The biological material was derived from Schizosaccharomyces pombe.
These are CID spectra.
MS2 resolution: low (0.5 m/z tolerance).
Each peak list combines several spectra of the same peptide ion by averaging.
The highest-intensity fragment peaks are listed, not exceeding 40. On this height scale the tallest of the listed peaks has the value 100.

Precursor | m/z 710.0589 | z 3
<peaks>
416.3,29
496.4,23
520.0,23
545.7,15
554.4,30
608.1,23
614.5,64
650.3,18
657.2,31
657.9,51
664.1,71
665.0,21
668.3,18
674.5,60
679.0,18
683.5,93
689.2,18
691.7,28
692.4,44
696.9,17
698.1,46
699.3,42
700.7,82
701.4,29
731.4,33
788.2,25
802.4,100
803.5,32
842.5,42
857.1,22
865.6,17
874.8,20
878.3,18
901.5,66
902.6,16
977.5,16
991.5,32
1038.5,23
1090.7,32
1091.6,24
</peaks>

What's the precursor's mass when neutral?
(m/z − 1.00728) × 3 = 2127.155 Da.

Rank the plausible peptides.
NRPADNPLIVHVASLDQLR [0.99]

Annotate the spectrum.
y3 416.3
b9(2+) 496.4
y9(2+) 520.0
b10(2+) 545.7
b5 554.4
b11(2+) 614.5
b6-18 650.3
b12(2+) 664.1
b6 668.3
y6 731.4
y14(2+) 788.2
y7 802.4
y7 isotope 803.5
b16(2+) 857.1
b8 878.3
y8 901.5
y8 isotope 902.6
b18(2+) 977.5
b9 991.5
y9 1038.5
b10 1090.7
b10 isotope 1091.6

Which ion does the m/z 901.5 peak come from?
m/z 901.5 is y8: the last 8 residues (VASLDQLR), charge 1+.

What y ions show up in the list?
y3, y6, y7, y8, y9 and y14.

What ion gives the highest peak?
m/z 802.4 is identified as y7, representing the last 7 residues (ASLDQLR), charge 1+.

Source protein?
Threonylcarbamoyl-AMP synthase (sua5, O94530), residues 84 to 102.